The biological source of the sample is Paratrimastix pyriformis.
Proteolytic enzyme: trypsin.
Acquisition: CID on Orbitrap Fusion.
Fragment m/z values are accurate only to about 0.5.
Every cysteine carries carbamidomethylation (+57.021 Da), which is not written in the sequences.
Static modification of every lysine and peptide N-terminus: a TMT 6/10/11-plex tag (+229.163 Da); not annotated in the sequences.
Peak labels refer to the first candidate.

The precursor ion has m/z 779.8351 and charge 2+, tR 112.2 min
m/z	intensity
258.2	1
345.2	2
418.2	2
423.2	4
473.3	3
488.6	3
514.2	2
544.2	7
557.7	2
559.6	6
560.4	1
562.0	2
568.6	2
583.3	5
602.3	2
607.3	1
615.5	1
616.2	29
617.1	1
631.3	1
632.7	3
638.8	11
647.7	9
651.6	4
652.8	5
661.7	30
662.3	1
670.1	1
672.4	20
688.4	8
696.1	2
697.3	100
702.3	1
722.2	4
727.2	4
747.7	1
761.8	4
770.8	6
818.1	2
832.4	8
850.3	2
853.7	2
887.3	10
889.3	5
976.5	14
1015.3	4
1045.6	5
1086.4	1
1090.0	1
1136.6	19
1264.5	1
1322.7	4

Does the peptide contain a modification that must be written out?
No reportable modification.

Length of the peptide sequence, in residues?
Number of residues: 11.

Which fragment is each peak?
423.2	y3
583.3	y4
727.2	y6
887.3	y7
1015.3	y8
473.3	b2
544.2	b3
672.4	b4
832.4	b5
889.3	b6
976.5	b7
1136.6	b8
1322.7	b9
770.8	precursor-H2O^2

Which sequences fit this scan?
DQAQCGSCWAF
Match confidence: 99%

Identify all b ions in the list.
b2, b3, b4, b5, b6, b7, b8 and b9.